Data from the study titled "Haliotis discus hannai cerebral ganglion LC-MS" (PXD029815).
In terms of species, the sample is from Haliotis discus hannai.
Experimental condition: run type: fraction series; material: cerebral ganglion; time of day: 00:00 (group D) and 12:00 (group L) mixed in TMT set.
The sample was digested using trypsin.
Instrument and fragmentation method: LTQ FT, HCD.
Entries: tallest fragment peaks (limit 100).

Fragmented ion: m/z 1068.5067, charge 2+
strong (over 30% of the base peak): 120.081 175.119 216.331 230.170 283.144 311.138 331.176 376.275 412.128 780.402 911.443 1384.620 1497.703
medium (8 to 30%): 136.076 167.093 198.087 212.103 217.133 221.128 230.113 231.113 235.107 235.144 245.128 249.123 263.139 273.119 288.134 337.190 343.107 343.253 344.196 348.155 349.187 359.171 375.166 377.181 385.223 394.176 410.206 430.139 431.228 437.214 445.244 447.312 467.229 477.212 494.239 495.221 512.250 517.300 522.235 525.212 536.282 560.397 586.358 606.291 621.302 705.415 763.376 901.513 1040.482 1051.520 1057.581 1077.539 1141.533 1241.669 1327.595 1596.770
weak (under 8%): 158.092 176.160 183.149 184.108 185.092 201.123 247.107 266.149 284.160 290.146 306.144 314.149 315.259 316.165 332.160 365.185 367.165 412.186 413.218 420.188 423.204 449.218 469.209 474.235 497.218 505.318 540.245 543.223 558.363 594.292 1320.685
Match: AGTFYVLGGETEMPFVFDR (0.99)
Chemical formula: C99H142N22O29S; Calculated monoisotopic mass: 2135.0034 Da; Intensity explained: 44%; Cleavages seen: 14 of 18; Protein: Hemocyanin type 1 (A0A7R6RYX0); Position in protein: 1601-1619; Precursor neutral mass: 2134.999 Da; Stretches of unproven order: A1-T3, G9-E10, P14-F15
Annotation:
120.08: Imm-F
136.08: Imm-Y
158.09: y1-NH3
175.12: y1
212.10: b3-H2O
230.11: b3
273.12: y2-NH3
288.13: internal GTF-H2O
290.15: y2
306.14: internal GTF
344.20: internal PFV
349.19: a4
359.17: b4-H2O
377.18: b4
394.18: internal TFY-H2O
410.21: internal FYV
412.19: internal TFY
420.19: y3-NH3
437.21: y3
469.21: internal GTFY
512.25: a5
522.24: b5-H2O
536.28: y4
540.25: b5
606.29: internal PFVFD
621.30: b6-H2O
763.38: y6-NH3
780.40: y6
911.44: y7
1040.48: y8
1141.53: y9
1327.60: y11
1384.62: y12
1497.70: y13
1596.77: y14